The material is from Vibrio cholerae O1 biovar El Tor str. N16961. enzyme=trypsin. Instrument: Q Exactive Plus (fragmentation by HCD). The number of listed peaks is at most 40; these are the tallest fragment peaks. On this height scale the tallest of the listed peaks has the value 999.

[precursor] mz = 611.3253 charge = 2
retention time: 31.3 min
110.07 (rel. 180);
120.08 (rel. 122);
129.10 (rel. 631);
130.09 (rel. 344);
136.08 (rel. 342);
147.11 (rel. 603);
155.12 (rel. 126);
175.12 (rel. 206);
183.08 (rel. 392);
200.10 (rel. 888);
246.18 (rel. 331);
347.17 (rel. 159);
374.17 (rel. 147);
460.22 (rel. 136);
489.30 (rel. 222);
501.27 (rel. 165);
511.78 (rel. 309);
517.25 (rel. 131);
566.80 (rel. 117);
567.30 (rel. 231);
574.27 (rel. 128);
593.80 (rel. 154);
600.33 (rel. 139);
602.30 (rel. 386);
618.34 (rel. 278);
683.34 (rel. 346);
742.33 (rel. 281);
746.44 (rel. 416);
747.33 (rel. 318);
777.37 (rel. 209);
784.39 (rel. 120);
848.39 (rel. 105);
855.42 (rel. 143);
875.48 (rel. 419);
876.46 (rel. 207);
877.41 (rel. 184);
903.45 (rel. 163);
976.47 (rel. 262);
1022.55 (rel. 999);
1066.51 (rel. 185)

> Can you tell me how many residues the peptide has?
A total of 11 residues.

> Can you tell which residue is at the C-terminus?
K, that is, lysine.

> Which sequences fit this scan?
AQFEKESGVVK
P(correct): 99%

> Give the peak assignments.
1022.55 y9 | 200.10 b2 | 129.10 y1-H2O | 147.11 y1 | 875.48 y8 | 746.44 y7 | 183.08 b2-NH3 | 130.09 y1-NH3 | 246.18 y2 | 511.78 y9++ | 618.34 y6 | 976.47 b9 | 567.30 y10-NH3++ | 489.30 y5 | 877.41 b8 | 347.17 b3 | 600.33 y6-H2O | 120.08 Imm-F | 566.80 y10-H2O++

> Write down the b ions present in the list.
b2, b3, b8 and b9.

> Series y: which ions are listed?
y1, y2, y5, y6, y7, y8 and y9.

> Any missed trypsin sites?
1 (after K5).

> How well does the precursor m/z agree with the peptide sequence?
The calculated value is m/z 611.3273, and the resulting error is -3.3 ppm.